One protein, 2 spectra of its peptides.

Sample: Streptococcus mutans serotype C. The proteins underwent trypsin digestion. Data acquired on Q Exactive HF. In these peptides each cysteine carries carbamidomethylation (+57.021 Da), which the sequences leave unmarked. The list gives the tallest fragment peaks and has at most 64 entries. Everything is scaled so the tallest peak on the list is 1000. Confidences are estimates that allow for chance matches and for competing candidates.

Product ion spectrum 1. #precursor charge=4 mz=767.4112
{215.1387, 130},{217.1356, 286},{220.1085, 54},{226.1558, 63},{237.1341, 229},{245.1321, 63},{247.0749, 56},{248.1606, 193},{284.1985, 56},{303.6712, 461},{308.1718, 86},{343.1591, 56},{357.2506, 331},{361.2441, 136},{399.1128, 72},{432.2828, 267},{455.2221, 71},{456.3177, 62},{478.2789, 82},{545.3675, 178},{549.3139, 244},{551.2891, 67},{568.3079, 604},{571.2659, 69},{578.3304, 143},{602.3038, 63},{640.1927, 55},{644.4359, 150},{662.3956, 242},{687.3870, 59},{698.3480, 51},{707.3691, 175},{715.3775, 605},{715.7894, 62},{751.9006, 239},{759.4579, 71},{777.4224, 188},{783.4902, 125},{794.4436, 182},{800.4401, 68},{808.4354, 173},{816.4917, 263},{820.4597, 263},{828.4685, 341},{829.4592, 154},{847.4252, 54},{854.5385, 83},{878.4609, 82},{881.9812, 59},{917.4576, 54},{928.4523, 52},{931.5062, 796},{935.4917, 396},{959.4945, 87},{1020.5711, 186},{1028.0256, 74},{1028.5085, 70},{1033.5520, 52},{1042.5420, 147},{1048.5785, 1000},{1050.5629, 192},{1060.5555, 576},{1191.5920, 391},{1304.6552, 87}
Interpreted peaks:
248.16	y2 +TK
361.24	y3 +L
432.28	y4 +A
545.37	y5 +L
644.44	y6 +V
759.46	y7 +D
816.49	y8 +G
931.51	y9 +N[Deamidated]
1060.56	y10 +E
1191.59	y11 +M
1304.66	y12 +I
237.13	b2 +VH
308.17	b3 +A
478.28	b5 +GL
549.31	b6 +A
662.40	b7 +I
777.42	b8 +D
878.46	b9 +T
935.49	b10 +G
1048.58	b11 +I
751.90	b15^2
808.44	b16^2 +I
881.98	b17^2 +F
1042.54	y10-H2O
215.14	LT internal
217.14	IM-CO internal
226.16	PK internal
245.13	IM internal
284.20	VLA internal
343.16	DNI internal
455.22	PKDN internal
568.31	PKDNI internal
715.38	PKDNIF internal
Candidate: VHAGLAIDTGIPKDNIFIMEN[Deamidated]GDVLALTK [99%]

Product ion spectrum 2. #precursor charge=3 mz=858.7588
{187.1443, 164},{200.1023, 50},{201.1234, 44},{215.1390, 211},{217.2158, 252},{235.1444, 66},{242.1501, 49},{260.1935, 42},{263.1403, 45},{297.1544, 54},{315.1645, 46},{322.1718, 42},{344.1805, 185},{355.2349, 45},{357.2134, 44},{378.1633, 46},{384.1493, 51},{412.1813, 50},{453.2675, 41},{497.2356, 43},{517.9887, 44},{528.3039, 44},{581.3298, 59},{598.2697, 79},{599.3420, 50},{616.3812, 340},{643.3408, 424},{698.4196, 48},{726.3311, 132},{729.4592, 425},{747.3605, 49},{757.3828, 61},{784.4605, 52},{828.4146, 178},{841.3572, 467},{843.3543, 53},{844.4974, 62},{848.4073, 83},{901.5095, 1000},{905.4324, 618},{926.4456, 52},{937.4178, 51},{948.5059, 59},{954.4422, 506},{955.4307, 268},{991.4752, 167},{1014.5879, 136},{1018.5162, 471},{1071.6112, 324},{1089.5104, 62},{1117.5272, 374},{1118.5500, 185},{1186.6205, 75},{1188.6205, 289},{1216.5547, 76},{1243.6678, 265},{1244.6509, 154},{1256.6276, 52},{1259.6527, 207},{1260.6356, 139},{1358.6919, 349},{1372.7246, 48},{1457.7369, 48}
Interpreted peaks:
616.38	y6
729.46	y7 +I
844.50	y8 +D
901.51	y9 +G
1014.59	y10 +I
1071.61	y11 +G
1186.62	y12 +N[Deamidated]
1243.67	y13 +G
1358.69	y14 +D
1457.74	y15 +V
598.27	b6
726.33	b7 +Q
841.36	b8 +D
954.44	b9 +I
1117.53	b10 +Y
1216.55	b11 +V
599.34	y6-NH3
412.18	b8-H2O^2
937.42	b9-NH3
926.45	a9
1089.51	a10
200.10	AQ internal
235.14	YV-CO internal
263.14	YV internal
378.16	YVD internal
Candidate: AGHFNAQDIYVDGN[Deamidated]GIGDIGTAVLR [95%]

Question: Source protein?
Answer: Ribonuclease J (rnj, A0AAX1K145).

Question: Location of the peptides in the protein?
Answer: VHAGLAIDTGIPKDNIFIMENGDVLALTK (400-428), AGHFNAQDIYVDGNGIGDIGTAVLR (434-458).

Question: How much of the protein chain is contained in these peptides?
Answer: They cover 54 of 560 residues (10%).